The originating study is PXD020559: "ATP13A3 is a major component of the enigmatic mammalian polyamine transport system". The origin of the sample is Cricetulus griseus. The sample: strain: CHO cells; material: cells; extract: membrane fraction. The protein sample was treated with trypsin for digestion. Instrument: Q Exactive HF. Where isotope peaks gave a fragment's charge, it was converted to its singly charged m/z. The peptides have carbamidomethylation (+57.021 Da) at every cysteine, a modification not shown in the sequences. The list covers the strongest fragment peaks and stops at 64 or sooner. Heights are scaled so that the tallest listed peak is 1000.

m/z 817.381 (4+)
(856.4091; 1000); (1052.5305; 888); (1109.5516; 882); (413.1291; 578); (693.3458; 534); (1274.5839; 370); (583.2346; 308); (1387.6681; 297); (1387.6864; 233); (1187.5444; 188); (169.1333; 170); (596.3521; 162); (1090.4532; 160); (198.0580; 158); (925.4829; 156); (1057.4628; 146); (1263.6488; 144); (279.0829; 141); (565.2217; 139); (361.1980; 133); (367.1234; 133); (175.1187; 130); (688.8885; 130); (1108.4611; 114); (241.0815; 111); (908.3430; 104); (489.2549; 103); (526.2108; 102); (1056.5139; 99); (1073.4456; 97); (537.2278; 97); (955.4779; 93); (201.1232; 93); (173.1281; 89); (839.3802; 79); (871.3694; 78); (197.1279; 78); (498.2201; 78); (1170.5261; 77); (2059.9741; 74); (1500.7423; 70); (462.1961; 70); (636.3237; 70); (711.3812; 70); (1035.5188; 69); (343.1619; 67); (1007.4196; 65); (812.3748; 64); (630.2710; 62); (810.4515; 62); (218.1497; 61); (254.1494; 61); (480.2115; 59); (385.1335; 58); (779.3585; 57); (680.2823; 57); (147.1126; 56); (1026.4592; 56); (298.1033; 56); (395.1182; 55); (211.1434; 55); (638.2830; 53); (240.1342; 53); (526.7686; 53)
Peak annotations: y1 = 147.1126, y2-NH3 = 201.1232, y2 = 218.1497, b2 = 279.0829, y5 = 596.3521, y6 = 711.3812, y7 = 810.4515, b8 = 908.3430, y8 = 925.4829, b9 = 1007.4196, y9 = 1056.5139, b10-H2O = 1090.4532, b10 = 1108.4611, y10-NH3 = 1170.5261, y10 = 1187.5444, y11 = 1274.5839, y12 = 1387.6681, y13 = 1500.7423, y19 = 2059.9741
Proposed sequence: MM[Oxidation]VDKDGDVTVTNDGATILSMMDVDHQIAK (prob. 0.60); or M[Oxidation]MVDKDGDVTVTNDGATILSMMDVDHQIAK (prob. 0.35)
Too few site-determining ions to place the modification firmly.